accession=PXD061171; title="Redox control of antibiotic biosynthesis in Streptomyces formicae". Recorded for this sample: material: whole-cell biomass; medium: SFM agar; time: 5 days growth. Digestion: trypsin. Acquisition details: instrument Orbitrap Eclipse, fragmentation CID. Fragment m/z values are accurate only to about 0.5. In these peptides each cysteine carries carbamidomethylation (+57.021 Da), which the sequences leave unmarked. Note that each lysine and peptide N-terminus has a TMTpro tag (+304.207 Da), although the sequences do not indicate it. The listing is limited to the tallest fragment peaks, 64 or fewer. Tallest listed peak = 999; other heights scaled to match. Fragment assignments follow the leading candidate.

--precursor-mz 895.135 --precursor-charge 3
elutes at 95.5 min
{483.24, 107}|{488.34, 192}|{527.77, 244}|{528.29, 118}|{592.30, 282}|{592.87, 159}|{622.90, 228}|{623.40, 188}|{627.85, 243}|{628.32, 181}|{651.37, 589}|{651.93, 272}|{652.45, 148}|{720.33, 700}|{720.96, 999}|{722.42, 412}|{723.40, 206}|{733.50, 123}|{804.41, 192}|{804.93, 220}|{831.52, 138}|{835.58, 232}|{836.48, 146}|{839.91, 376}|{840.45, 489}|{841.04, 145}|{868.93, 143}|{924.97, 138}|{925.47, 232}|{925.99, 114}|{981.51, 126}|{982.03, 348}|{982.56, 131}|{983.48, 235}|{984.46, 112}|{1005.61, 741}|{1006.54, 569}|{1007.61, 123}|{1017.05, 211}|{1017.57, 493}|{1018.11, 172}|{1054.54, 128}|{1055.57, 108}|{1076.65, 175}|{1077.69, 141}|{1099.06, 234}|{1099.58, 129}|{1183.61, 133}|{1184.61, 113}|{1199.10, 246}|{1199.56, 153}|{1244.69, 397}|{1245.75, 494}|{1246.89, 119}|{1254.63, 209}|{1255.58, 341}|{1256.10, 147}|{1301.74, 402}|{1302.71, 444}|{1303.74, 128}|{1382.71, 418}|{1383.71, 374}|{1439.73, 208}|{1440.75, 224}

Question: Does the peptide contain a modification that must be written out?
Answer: No, none to report.

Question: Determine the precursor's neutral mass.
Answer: 2682.383 Da, the result of (m/z minus 1.00728) times 3.

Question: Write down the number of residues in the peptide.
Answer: 23 residues.

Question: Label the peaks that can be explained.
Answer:
| m/z | ion |
|---|---|
| 488.34 | y4 |
| 622.90 | y12++ |
| 651.37 | y5 |
| 720.33 | b11++ |
| 722.42 | y6 |
| 723.40 | y6 iso1 |
| 733.50 | b4 |
| 804.41 | b13++ |
| 835.58 | y7 |
| 836.48 | y7 iso1 |
| 839.91 | b14++ |
| 924.97 | b16++ |
| 981.51 | b17++ |
| 983.48 | b6 |
| 984.46 | b6 iso1 |
| 1005.61 | y9 |
| 1006.54 | y9 iso1 |
| 1017.05 | b18++ |
| 1054.54 | b7 |
| 1055.57 | b7 iso1 |
| 1076.65 | y10 |
| 1077.69 | y10 iso1 |
| 1099.06 | b19++ |
| 1183.61 | b8 |
| 1184.61 | b8 iso1 |
| 1199.10 | b21++ |
| 1244.69 | y12 |
| 1254.63 | b9 |
| 1255.58 | b22++ |
| 1301.74 | y13 |
| 1382.71 | b10 |
| 1383.71 | b10 iso1 |
| 1439.73 | b11 |
| 1440.75 | b11 iso1 |

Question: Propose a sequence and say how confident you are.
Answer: ADLESYAEAQGPAAGLLAYEALR
Certainty: 99%

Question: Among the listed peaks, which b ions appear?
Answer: b4, b6, b7, b8, b9, b10, b11, b13, b14, b16, b17, b18, b19, b21 and b22.

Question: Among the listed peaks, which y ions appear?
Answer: y4, y5, y6, y7, y9, y10, y12 and y13.

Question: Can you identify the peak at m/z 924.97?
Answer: m/z: 924.97 | Ion: b16++ | Description: the first 16 residues (ADLESYAEAQGPAAGL), charge 2+